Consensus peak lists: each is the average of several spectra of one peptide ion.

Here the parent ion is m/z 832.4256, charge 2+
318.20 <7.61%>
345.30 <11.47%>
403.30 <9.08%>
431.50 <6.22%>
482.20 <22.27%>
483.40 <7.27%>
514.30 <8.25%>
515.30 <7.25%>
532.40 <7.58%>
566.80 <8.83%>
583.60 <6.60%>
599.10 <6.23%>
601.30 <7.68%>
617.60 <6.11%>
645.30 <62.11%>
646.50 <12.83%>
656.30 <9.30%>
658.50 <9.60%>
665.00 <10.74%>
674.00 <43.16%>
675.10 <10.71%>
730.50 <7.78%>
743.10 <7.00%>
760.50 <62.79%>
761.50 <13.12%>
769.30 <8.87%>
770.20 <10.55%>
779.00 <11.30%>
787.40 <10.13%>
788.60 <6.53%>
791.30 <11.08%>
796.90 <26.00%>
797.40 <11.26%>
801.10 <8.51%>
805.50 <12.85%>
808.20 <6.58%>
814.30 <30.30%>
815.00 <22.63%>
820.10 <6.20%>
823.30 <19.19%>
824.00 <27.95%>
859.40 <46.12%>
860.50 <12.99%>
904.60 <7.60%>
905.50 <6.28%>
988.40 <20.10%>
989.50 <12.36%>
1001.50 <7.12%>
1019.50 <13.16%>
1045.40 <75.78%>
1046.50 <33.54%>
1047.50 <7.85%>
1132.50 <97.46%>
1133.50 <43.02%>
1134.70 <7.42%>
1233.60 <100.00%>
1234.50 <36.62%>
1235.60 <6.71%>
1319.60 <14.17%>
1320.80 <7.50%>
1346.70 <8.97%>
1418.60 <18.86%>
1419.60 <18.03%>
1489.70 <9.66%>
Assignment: FGILTSGEVDYHVAR
Match confidence: 0.99
Mods: none | Matched intensity: 75% | Bonds covered: 13 of 14 | Protein's organism: Schizosaccharomyces pombe | Stretches of unproven order: F1-G2
Peak identities:
b3	318.20
y3	345.30
a4	403.30
y4	482.20
y4 13C	483.40
b5-H2O	514.30
b5	532.40
y10++	566.80
b6-H2O	601.30
y5	645.30
y12-H2O++	665.00
y12++	674.00
y13++	730.50
y6	760.50
y6 13C	761.50
b8-H2O	787.40
b8-H2O 13C	788.60
b8	805.50
precursor-H2O++	823.30
y7	859.40
y7 13C	860.50
b9	904.60
y8	988.40
y8 13C	989.50
b10-H2O	1001.50
b10	1019.50
y9	1045.40
y9 13C	1046.50
y10	1132.50
y10 13C	1133.50
y11	1233.60
y11 13C	1234.50
b12	1319.60
y12	1346.70
b13	1418.60
b13 13C	1419.60
b14	1489.70

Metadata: Organism of origin: Schizosaccharomyces pombe. Fragment ions were generated by CID. Expect fragment mass errors of up to 0.5 m/z.